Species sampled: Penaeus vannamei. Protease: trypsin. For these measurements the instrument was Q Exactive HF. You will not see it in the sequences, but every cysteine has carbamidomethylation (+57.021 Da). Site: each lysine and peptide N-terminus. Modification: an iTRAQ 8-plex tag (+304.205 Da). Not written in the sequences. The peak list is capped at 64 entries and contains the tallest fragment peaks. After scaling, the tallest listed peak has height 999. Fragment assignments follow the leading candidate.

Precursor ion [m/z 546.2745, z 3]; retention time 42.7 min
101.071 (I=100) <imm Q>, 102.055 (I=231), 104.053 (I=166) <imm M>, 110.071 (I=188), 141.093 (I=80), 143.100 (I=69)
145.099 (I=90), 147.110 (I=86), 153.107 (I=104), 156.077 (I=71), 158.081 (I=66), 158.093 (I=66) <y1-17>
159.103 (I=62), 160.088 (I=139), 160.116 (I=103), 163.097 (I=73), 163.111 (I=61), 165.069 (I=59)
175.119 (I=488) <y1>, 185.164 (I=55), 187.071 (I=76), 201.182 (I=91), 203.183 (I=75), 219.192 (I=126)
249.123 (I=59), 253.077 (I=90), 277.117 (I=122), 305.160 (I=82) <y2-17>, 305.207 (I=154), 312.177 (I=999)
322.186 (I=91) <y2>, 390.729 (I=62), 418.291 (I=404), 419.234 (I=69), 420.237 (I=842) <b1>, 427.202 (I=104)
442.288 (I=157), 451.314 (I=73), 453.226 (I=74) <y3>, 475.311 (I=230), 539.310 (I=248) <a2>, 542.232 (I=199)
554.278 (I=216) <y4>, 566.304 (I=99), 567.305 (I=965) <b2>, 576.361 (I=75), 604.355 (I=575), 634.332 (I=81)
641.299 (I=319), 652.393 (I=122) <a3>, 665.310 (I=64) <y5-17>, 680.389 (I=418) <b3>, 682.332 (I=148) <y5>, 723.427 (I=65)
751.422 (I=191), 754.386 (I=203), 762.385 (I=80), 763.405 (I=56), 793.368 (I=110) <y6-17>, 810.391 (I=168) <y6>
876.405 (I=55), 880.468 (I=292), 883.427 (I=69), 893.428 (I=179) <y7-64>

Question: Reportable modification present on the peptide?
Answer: Yes. Mods: oxidation on M4.

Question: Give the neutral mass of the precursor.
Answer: The calculation (m/z − 1.00728) × 3 returns 1635.802 Da.

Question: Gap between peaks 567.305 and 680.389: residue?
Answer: For a gap of 113.084, the match is leucine or isoleucine (L/I), with residue mass 113.084.

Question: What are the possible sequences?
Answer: DFIM(ox)QQTMFR (confidence 99%)

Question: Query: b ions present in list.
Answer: b1, b2 and b3.